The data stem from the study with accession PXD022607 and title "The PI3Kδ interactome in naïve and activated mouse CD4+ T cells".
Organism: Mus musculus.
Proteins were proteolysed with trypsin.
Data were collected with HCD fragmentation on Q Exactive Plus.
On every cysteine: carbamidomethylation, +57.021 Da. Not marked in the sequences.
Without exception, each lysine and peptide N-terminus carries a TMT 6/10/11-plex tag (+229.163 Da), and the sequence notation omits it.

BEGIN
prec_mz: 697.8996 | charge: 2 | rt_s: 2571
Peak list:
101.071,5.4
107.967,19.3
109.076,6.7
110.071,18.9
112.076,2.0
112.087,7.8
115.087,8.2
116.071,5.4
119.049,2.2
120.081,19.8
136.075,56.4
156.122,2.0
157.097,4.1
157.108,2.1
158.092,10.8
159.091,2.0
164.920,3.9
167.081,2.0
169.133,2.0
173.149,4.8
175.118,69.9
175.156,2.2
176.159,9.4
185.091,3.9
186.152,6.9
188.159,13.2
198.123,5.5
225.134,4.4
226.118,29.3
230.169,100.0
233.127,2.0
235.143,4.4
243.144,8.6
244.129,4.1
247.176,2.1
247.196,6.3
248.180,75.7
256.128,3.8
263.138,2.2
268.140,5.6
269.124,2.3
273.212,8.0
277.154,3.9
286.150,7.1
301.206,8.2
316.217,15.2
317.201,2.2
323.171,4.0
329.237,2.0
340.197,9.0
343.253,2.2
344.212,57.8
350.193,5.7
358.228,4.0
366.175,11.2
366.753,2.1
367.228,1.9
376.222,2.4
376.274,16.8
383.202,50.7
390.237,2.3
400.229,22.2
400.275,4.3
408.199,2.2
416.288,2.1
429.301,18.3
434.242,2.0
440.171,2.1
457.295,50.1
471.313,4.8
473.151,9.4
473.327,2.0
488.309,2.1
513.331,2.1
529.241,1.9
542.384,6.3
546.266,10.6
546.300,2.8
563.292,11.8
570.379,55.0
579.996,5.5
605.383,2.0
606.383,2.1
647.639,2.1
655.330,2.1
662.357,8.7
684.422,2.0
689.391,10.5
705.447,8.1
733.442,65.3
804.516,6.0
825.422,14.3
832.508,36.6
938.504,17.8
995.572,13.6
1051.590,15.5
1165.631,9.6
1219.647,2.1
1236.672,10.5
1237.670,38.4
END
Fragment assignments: 230.17 is tag ion, 175.12 is y1, 733.44 is b4, 344.21 is b1, 136.08 is Imm-Y, 570.38 is b3, 383.20 is y3-NH3, 457.30 is b2, 832.51 is b5, 226.12 is int PQ, 400.23 is y3, 429.30 is a2, 938.50 is y7, 1051.59 is y8, 316.22 is a1, 825.42 is y6, 995.57 is b6, 563.29 is y4, 158.09 is y1-NH3, 546.27 is y4-NH3, 689.39 is parent-NH3++, 662.36 is y5, 705.45 is a4, 112.09 is Imm-R-NH3, 286.15 is y2-NH3, 542.38 is a3, 804.52 is a5, 198.12 is int PQ-CO, 101.07 is Imm-Q, 235.14 is int YV-CO, 323.17 is y5-NH3++, 277.15 is int LY, 376.22 is int LYV, 390.24 is int LLY, 263.14 is int YV, 157.11 is y1-H2O
Peptide matches:
* NLLYVYPQR: 99%
Modified residues: only the fixed ones
Share of listed intensity explained: 65%
Source protein: Dedicator of cytokinesis protein 8 (Dock8, Q8C147)
Location: 562-570
Species: Mus musculus
Observed mass: 1393.785 Da